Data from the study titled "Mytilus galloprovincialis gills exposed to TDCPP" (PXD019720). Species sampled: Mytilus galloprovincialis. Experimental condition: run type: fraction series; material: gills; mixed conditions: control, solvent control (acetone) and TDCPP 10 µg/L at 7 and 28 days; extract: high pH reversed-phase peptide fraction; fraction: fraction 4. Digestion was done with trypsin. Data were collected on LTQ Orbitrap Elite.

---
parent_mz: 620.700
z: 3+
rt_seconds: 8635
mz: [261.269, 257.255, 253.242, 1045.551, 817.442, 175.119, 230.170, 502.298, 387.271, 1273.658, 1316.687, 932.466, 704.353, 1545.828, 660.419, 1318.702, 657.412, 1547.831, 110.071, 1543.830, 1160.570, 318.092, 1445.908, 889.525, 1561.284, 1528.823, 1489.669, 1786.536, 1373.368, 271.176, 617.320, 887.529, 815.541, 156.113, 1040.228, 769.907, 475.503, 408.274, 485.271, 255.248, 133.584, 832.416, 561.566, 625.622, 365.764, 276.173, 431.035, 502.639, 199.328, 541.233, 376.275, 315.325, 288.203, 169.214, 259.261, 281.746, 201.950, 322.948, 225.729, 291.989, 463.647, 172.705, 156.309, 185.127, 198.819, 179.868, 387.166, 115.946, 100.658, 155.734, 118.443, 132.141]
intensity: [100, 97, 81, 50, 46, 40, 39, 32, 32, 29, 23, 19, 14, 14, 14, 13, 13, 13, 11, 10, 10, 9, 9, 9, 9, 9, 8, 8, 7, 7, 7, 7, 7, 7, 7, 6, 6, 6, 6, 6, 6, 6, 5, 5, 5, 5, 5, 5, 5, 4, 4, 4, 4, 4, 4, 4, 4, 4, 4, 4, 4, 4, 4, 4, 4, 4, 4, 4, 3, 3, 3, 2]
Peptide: (+229.16)-K(+229.16)LDLDLSDDVIR, confident
Theoretical neutral mass: 1859.0770 Da; Matched intensity: 37%; Cleavages seen: 11 of 11; From protein: CH-like domain-containing protein (AM593_06359, A0A409V6D6); Protein positions: 51-62; Species: Mytilus galloprovincialis; Neutral mass: 1859.078 Da
Fragment annotation: y1 175.12, whole tag 230.17, y2-NH3 271.18, y2 288.20, internal-SDD 318.09, y3 387.27, b3 2+ 408.27, y4-NH3 485.27, y4 502.30, y5 617.32, y6 704.35, b3 815.54, y7 817.44, y8 932.47, y9 1045.55, y10 1160.57, y11 1273.66